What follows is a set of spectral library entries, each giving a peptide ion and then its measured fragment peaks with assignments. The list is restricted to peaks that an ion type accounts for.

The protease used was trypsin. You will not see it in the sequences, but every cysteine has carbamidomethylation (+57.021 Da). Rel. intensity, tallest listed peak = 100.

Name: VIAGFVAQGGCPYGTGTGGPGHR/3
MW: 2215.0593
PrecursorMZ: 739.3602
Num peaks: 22
175.1196 18 y1
185.1651 96 a2
213.1596 39 b2
233.1288 20 int(PY-CO)
261.1261 24 int(PY)
276.1342 31 int(AGF)
318.1487 20 int(PYG)
375.2020 35 int(AGFV)
446.2394 13 int(FVAQ)
460.2926 13 a5
466.2538 13 y4
488.2892 12 b5
580.2962 37 y6
681.3460 15 y7
715.8182 14 y15++
771.3391 13 y16-NH3++
815.3651 18 y17++
896.4342 67 y10
1002.4623 19 y21++
1059.5016 15 y11
1156.5507 100 y12
1430.6329 28 y15
Probability correct: 99%

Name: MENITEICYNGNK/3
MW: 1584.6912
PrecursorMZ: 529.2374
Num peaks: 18
129.1024 42 y1-H2O
130.0867 11 y1-NH3
133.0432 37 imm(C(cam))
136.0759 41 imm(Y)
147.1133 18 y1
233.0947 9 a2
261.0912 37 b2
318.1777 33 y3
375.1327 59 b3
415.1928 17 y4-NH3
432.2213 41 y4
571.2520 10 b5-H2O
578.2593 10 y5-NH3
595.2834 87 y5
718.3077 25 b6
738.2874 10 y6-NH3
755.3161 100 y6
868.3954 22 y7
Probability correct: 99%

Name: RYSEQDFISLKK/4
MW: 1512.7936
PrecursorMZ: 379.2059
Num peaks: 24
120.0810 100 imm(F)
129.1024 97 y1-H2O
130.0862 15 y1-NH3
136.0760 12 imm(Y)
147.1127 20 y1
235.1076 51 int(DF-CO)
238.1655 8 y4++
242.1856 8 int(LK)
257.1970 8 y2-H2O
263.1031 10 int(DF)
275.2079 27 y2
292.1762 32 a2
320.1720 59 b2
368.2419 8 y6++
388.2925 12 y3
389.1933 29 b3-H2O
407.2040 43 b3
425.7543 7 y7++
475.3240 82 y4
481.2727 9 y8-NH3++
508.2523 14 a4
536.2460 35 b4
588.4074 29 y5
735.4779 6 y6
Probability correct: 99%